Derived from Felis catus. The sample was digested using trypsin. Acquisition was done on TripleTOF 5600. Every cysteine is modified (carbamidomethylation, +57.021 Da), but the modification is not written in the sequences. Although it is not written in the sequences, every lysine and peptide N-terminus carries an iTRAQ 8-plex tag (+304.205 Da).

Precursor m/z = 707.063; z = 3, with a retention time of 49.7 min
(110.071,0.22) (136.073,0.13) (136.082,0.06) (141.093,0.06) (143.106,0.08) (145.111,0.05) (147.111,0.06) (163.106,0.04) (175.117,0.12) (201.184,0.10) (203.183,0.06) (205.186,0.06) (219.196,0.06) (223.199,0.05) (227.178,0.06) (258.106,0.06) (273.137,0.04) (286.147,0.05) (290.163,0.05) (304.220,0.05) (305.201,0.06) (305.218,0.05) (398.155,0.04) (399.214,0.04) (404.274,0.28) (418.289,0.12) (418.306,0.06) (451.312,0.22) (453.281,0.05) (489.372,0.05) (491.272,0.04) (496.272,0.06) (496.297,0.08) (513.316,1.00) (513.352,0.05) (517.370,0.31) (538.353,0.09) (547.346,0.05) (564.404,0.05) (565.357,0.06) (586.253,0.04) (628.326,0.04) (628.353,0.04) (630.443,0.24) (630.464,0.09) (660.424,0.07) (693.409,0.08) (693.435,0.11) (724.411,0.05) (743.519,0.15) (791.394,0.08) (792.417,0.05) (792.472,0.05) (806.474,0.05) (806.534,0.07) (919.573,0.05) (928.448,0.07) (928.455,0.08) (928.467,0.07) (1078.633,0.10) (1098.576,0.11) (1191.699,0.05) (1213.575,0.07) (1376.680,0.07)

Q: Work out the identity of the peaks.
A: y1 +R = 175.117, y4 +PLQ = 513.316, y5 +D = 628.353, y6 +Y = 791.394, y7 +H = 928.467, y9 +GI = 1098.576, y10 +D = 1213.575, y11 +Y = 1376.680, b1 +V = 404.274, b2 +L = 517.370, b3 +L = 630.443, b4 +I = 743.519, b7 +YDG = 1078.633, b8 +I = 1191.699, y2-NH3 = 286.147, y4-NH3 = 496.297, a2 = 489.372, imm(H) = 110.071, imm(Y) = 136.073

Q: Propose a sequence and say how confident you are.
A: VLLIYDGIHYDPLQR, 99%

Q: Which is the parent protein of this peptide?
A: Ubiquitin thioesterase OTU (YOD1, A0ABI7W5Y6), residues 282 to 296.

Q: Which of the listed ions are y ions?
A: y1, y4, y5, y6, y7, y9, y10 and y11.